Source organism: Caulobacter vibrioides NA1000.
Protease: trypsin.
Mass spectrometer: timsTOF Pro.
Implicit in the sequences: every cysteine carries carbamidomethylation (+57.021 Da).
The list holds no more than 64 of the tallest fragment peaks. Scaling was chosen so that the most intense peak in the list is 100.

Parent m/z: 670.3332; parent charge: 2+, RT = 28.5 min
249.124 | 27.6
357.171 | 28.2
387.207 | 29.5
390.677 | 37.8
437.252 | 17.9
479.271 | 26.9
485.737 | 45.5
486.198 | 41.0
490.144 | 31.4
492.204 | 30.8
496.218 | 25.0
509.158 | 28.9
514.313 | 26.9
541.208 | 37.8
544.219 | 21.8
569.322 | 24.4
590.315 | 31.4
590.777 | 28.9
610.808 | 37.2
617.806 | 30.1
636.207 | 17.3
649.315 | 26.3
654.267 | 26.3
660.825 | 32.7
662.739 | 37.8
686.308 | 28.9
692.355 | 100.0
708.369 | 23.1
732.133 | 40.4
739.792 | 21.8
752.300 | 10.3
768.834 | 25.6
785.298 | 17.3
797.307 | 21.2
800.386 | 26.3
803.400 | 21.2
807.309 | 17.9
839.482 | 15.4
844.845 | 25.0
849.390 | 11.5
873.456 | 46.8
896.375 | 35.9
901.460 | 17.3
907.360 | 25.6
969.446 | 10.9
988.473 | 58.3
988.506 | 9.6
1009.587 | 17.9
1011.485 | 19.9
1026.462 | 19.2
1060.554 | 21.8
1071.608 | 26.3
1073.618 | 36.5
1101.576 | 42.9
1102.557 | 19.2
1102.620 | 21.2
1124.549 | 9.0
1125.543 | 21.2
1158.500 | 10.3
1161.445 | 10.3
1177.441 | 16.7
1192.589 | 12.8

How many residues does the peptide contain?
A total of 12 residues.

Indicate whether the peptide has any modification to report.
No, nothing to report.

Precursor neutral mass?
With 1.00728 as the proton mass, (m/z − 1.00728) × 2 = 1338.652 Da.

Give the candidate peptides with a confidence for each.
{"FDQTRPGVSLYG": "99%"}

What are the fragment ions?
y7 (692.355); b9 (988.473); a8 (873.456); b9-H2O 2+ (485.737); b10 (1101.576); b4 (492.204); y10-NH3 (1060.554); b8 (901.460); y11 (1192.589)

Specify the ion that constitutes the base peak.
m/z 692.355: y7, the last 7 residues (PGVSLYG), charge 1+.

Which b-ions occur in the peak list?
b4, b8, b9 and b10.

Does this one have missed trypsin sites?
Missed cleavages: none.

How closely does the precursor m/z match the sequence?
Calculation gives m/z 670.3357, hence an error of -3.7 ppm.